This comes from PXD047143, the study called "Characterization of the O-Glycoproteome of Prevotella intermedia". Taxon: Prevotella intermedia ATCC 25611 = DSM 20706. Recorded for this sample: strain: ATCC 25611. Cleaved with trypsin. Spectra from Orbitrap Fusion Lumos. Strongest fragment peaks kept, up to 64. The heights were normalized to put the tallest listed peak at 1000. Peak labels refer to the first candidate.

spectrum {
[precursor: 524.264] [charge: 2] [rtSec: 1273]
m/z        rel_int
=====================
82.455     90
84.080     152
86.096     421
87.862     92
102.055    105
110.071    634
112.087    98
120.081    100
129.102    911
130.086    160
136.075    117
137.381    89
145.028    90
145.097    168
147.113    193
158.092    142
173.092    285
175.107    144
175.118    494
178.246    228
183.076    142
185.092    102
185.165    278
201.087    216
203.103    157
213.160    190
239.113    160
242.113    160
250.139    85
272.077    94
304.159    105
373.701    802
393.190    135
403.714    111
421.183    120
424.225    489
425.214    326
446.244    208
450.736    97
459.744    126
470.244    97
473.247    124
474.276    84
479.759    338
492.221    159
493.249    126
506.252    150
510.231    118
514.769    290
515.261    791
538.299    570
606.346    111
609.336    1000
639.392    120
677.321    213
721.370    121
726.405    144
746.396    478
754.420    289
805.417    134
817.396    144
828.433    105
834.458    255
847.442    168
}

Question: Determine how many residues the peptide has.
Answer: 9 residues.

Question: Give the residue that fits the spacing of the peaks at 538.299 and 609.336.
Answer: The peaks are 71.037 apart, matching alanine (A) with residue mass 71.037.

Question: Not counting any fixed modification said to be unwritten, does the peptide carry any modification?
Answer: None.

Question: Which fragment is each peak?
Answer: 175.118 = y1+ +R, 425.214 = y3+ +SY, 538.299 = y4+ +I, 609.336 = y5+ +A, 746.396 = y6+ +H, 373.701 = y6++, 847.442 = y7+ +T, 424.225 = y7++, 459.744 = y8++ +A, 201.087 = b2+ +EA, 510.231 = b5+ +THA, 158.092 = y1-NH3+, 450.736 = y8-H2O++, 183.076 = b2-H2O+, 421.183 = b4-H2O+, 492.221 = b5-H2O+, 102.055 = a1+, 173.092 = a2+, 515.261 = prec-H2O++, 239.113 = internal TH, 86.096 = imm L/I, 110.071 = imm H, 112.087 = imm R-NH3, 136.075 = imm Y

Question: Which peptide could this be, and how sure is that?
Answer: EATHAISYR
Est. probability: 99%
Alternative assignments: none close

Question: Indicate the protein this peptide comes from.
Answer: DNA repair and recombination protein, putative helicase (PI172_0456, A0AAD1BGE5), residues 632 to 640 (shared; other genes: 13).